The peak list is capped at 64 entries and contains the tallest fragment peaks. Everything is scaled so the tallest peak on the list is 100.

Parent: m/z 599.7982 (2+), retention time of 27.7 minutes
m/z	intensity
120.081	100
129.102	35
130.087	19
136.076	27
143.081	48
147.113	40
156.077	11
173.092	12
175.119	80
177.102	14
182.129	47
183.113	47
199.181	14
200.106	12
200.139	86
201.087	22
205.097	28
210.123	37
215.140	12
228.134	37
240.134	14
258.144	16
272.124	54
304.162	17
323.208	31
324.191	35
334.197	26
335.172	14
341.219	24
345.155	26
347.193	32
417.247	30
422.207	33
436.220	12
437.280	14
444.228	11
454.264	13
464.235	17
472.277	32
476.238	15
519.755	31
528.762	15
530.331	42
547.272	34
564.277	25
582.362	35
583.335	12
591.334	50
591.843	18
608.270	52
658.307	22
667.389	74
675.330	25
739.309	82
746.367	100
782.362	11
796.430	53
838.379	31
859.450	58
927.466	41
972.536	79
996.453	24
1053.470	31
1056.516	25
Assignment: AAEMEHLLER - 99%
Modified residues: none | Monoisotopic mass: 1197.5812 Da | Precursor error: +0.5 ppm | Cleavages seen: 9 of 9 | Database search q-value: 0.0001 | Source protein: E3 ubiquitin-protein ligase synoviolin (SYVN1, Q86TM6) | Precursor neutral mass: 1197.582 Da
Peaks accounted for:
175.119	y1
304.162	y2
417.247	y3
530.331	y4
667.389	y5
334.197	y5++
796.430	y6
927.466	y7
464.235	y7++
1056.516	y8
528.762	y8++
564.277	y9++
143.081	b2
272.124	b3
519.755	y8-H2O++
Likely also present: QVLLAQAEAEK [z=2] - y1 147.113, b2 228.134, b3 341.219, y3 347.193, y4 476.238, y5 547.272, y6 675.330, y7 746.367, y8 859.450, y9 972.536

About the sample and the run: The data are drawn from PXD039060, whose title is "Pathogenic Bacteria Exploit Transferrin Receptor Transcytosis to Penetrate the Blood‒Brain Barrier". The sample originates from Homo sapiens. Conditions of this sample: strain: HBMEC (human brain microvascular endothelial cells). Cleavage enzyme: trypsin. MS2 spectra: HCD, acquired on Q Exactive HF.